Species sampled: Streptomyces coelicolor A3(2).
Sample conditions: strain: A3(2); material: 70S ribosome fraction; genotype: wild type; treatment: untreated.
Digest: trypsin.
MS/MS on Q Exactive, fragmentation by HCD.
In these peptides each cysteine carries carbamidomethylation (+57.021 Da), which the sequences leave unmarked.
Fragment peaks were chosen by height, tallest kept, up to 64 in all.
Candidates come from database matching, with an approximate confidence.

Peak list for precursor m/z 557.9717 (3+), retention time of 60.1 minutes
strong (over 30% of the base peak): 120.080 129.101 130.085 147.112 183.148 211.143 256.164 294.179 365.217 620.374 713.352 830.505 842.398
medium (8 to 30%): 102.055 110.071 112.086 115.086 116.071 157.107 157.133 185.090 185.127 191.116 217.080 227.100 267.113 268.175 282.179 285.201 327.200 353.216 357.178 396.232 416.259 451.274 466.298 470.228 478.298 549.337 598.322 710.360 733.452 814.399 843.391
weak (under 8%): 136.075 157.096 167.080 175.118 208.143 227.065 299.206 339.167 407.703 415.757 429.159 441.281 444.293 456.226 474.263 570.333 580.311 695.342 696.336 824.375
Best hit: RKPSEDEPLAALAFK
Reliability: very high, 99%
Modifications: none | Precursor mass error: -3.5 ppm | Share of listed intensity explained: 83% | Backbone bonds with an ion: 11 of 14 | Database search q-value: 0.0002 | Protein's organism: Streptomyces coelicolor | Stretches of unproven order: R1-K2, P3-E5
Peak assignments:
102.055,E immonium
112.086,R-17 immonium
120.080,F immonium
129.101,y1-18
130.085,y1-17
147.112,y1
157.096,int PS-28
157.133,int LA-28
167.080,int PS-18
183.148,int PL-28
185.090,int PS
185.127,int LA
211.143,int PL
217.080,int SE
227.100,int EP
256.164,int LAA
268.175,b2-17
282.179,int PLA
285.201,b2
294.179,y2
327.200,int AALA
353.216,int PLAA
357.178,b6^2
365.217,y3
415.757,y8^2
429.159,int PSED
451.274,b4-18
466.298,int PLAAL
470.228,b8^2
478.298,y4
549.337,y5
570.333,a5
580.311,b5-18
598.322,b5
620.374,y6
695.342,b6-18
696.336,b6-17
713.352,b6
733.452,y7
814.399,a7
824.375,b7-18
830.505,y8
842.398,b7